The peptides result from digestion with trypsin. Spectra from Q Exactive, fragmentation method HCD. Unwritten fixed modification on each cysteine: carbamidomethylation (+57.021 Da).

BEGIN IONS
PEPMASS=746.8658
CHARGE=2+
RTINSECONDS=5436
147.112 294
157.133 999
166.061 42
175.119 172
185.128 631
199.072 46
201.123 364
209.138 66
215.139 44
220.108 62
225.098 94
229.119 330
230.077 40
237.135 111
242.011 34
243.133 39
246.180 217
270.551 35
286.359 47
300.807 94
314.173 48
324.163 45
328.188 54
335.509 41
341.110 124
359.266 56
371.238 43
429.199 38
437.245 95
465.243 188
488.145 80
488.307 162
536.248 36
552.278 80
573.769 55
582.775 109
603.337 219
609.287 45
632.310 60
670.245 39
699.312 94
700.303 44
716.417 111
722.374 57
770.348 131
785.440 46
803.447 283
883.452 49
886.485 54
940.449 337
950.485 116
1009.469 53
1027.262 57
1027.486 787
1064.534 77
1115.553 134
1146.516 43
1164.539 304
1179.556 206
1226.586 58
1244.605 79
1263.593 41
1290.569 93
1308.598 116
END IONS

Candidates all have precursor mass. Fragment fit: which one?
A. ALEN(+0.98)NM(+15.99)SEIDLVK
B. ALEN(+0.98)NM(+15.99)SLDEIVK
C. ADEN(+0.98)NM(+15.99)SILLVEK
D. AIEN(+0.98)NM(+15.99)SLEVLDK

Answer B: ALEN(+0.98)NM(+15.99)SLDEIVK.

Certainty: confident, 99%
Explained peaks: y1 147.112 | a2 157.133 | b2 185.128 | int(SL) 201.123 | int(LE-CO) 215.139 | int(LD) 229.119 | int(N(+0.98)N) 230.077 | int(LE) 243.133 | y2 246.180 | b3 314.173 | y3 359.266 | b4 429.199 | y4 488.307 | y5 603.337 | y6 716.417 | y7-H2O 785.440 | y7 803.447 | y8-CH4SO 886.485 | y8 950.485 | y9 1064.534 | y10-CH4SO 1115.553 | y10 1179.556 | y11-CH4SO 1244.605 | y11-H2O 1290.569 | y11 1308.598